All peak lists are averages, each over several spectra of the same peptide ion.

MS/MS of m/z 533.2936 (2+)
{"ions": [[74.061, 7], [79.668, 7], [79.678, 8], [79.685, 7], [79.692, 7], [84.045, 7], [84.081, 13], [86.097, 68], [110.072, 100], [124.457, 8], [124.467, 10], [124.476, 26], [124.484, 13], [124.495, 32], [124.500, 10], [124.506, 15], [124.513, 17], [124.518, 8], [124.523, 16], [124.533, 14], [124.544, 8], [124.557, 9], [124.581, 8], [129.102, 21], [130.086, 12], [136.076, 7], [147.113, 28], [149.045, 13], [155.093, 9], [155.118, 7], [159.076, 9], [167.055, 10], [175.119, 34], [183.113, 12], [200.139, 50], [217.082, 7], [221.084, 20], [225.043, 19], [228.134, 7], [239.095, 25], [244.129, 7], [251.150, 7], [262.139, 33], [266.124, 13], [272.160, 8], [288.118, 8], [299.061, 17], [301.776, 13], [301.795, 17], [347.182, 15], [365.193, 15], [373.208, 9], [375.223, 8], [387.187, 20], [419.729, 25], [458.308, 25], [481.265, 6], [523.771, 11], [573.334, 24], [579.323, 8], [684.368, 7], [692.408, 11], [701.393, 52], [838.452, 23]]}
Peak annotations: 84.05 imm(Q-NH3); 86.10 imm(L/I); 110.07 imm(H); 175.12 y1; 200.14 a2; 228.13 b2; 251.15 int. LH; 266.12 int. HQ; 347.18 b3-H2O; 365.19 b3; 419.73 y7++; 458.31 y4; 573.33 y5; 684.37 y6-NH3; 701.39 y6; 838.45 y7
Best candidate: NLHQDGILR
Confidence in the match: 99%
Competing matches: none close
Bond coverage: 5 of 8
Source protein: N5-carboxyaminoimidazole ribonucleotide synthase (purK, P09029)
Order not shown by the fragments: N1-L2, G6-L8

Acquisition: Material from Escherichia coli was analysed. The fragments were produced by HCD.